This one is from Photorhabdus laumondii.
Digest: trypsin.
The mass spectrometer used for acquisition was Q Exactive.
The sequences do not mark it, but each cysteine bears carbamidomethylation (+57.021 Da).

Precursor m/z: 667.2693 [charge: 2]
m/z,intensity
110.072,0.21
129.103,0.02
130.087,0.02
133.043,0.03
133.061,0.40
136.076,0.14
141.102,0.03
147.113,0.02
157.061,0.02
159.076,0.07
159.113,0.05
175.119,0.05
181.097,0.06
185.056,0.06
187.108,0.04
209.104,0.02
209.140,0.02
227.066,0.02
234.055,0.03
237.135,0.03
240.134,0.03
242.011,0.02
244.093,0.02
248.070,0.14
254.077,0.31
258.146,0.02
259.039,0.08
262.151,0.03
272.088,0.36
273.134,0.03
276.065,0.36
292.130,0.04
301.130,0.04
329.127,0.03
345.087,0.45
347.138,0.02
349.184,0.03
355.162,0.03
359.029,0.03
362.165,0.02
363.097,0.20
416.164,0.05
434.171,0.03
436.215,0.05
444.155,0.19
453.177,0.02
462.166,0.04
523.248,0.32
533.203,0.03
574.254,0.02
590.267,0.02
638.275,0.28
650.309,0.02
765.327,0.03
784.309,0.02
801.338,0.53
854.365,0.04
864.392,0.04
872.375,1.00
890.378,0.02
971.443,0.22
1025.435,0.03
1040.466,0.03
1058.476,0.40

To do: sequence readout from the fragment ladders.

A neutral mass of 1332.524 Da follows from the precursor at m/z 667.2693 with charge 2+.

y ladder as read from the C-terminus, with water plus a proton (19.018) as the base:
y1 175.119: +156.101 = R
y2 262.151: +87.032 = S
y3 349.184: +87.033 = S
y4 436.215: +87.031 = S
y5 523.248: +87.033 = S
y6 638.275: +115.027 = D
y7 801.338: +163.063 = Y
y8 872.375: +71.037 = A
y9 971.443: +99.068 = V
y10 1058.476: +87.033 = S
The gap from the last y ion to the whole peptide (MH+) is 275.06, which corresponds to tentatively C(+57.02) + D, order unknown

Start at 1.007 (a proton) and follow the b series from the N-terminus:
b2 276.065: +275.058 = tentatively C(+57.02) + D, order unknown
b3 363.097: +87.032 = S
b4 462.166: +99.069 = V
b5 533.203: +71.037 = A

Combined: [275.058]SVAYDSSSSR. These steps give only the mass of each gap.

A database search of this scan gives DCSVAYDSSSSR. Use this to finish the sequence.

275.058: DC(cam), 275.058 by calculation
Peptide mass: 1332.525 Da (calculated).

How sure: 0.99
Peak assignments: 133.04 imm C(cam) | 136.08 imm Y | 159.11 int SV-28 | 175.12 y1 | 187.11 int SV | 240.13 int SVA-18 | 248.07 a2 | 258.15 int SVA | 262.15 y2 | 276.07 b2 | 329.13 int CSV-18 | 345.09 b3-18 | 347.14 int CSV | 349.18 y3 | 363.10 b3 | 434.17 a4 | 436.22 y4 | 444.16 b4-18 | 462.17 b4 | 523.25 y5 | 533.20 b5 | 638.28 y6 | 784.31 y7-17 | 801.34 y7 | 854.37 y8-18 | 872.38 y8 | 971.44 y9 | 1040.47 y10-18 | 1058.48 y10